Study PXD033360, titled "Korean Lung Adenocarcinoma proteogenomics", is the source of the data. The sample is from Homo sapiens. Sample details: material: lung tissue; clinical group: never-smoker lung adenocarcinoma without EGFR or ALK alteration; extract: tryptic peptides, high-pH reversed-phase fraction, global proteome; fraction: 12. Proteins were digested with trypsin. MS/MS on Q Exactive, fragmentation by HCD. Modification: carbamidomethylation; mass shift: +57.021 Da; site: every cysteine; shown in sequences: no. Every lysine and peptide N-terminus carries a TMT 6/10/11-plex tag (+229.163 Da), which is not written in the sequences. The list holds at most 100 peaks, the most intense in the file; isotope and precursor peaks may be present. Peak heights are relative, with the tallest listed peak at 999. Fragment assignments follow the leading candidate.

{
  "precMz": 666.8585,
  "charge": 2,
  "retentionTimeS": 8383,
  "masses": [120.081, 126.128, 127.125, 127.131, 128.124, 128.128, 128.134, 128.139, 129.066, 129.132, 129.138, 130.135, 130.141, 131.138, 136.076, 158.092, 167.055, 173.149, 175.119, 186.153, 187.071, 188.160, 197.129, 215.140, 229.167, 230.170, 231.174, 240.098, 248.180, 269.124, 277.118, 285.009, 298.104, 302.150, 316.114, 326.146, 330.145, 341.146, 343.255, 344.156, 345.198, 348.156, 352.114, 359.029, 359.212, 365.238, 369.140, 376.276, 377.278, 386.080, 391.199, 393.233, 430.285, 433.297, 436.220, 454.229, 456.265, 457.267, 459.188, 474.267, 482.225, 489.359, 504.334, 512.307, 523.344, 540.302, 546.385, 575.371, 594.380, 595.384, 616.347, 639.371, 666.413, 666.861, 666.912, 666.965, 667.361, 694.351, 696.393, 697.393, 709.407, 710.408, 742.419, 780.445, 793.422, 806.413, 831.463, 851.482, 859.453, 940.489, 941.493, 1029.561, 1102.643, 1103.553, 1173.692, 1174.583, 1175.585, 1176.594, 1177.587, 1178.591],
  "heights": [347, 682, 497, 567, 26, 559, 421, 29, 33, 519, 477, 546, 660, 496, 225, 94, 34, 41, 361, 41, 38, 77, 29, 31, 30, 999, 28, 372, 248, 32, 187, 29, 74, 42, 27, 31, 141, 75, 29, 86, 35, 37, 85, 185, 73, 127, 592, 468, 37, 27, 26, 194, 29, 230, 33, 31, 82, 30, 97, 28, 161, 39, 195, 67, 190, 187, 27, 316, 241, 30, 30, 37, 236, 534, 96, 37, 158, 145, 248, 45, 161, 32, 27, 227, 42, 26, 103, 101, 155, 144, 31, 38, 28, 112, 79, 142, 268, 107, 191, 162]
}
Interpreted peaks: 175.119 = y1, 474.267 = y4, 694.351 = y6, 793.422 = y7, 940.489 = y8, 393.233 = b1, 540.302 = b2, 639.371 = b3, 696.393 = b4, 859.453 = b5, 1029.561 = b7, 158.092 = y1-NH3, 344.156 = y3-NH3, 365.238 = a1, 512.307 = a2, 831.463 = a5, 666.861 = precursor 2+, 391.199 = internal GYLG, 120.081 = Imm-F, 136.076 = Imm-Y, 230.170 = intact tag, 126.128 = tag reporter, 127.125 = tag reporter, 127.131 = tag reporter, 128.124 = tag reporter, 128.128 = tag reporter, 128.134 = tag reporter, 128.139 = tag reporter, 129.132 = tag reporter, 129.138 = tag reporter, 130.135 = tag reporter, 130.141 = tag reporter, 131.138 = tag reporter, 231.174 = intact tag isotope, 667.361 = precursor 2+ isotope, 697.393 = b4 isotope, 941.493 = y8 isotope
Suggested sequence: YFVGYLGER, probability 0.99
PTMs: only the fixed ones | Elemental formula: C61[13C]4H94N13[15N]O16 | Monoisotopic mass: 1331.7077 Da | Matched intensity: 59% | Bonds covered: 7 of 8 | Organism: Homo sapiens